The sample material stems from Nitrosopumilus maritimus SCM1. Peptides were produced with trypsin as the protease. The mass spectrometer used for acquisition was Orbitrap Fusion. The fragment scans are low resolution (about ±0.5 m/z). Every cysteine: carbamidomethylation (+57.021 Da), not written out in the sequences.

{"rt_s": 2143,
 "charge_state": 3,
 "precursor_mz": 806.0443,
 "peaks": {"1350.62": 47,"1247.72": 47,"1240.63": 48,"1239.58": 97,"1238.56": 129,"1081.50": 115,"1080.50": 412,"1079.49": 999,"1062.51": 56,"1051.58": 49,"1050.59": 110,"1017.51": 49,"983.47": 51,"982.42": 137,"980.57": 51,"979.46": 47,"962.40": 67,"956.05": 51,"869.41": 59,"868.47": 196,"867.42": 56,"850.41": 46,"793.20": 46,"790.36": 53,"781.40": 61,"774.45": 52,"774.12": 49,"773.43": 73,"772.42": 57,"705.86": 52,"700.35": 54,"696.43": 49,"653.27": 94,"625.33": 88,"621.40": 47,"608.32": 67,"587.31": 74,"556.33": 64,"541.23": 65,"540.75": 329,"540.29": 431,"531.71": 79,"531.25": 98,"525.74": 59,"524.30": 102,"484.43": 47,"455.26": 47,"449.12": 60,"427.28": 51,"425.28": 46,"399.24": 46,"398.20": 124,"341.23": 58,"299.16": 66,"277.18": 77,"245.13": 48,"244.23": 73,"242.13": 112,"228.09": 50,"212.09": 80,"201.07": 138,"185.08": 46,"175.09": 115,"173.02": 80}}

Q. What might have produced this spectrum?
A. IQVNTSFFEGDVPNSQESFDR
Confidence: almost certain

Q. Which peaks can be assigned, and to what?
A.
ion	m/z
y(1)	175.09
b(2)	242.13
b(3)	341.23
a(4)	427.28
b(4)	455.26
y(4)	524.30
y(9)(2+)	540.29
b(5)	556.33
b(6)-H2O	625.33
y(5)	653.27
b(7)-H2O	772.42
b(7)-NH3	773.43
y(6)	781.40
b(7)	790.36
y(7)-H2O	850.41
y(7)	868.47
y(7) iso1	869.41
y(8)	982.42
y(8) iso1	983.47
y(9)-NH3	1062.51
y(9)	1079.49
y(9) iso1	1080.50
b(11)	1238.56
b(11) iso1	1239.58
y(12)	1350.62

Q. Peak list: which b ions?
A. b2, b3, b4, b5, b7 and b11.

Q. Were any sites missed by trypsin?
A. None were missed.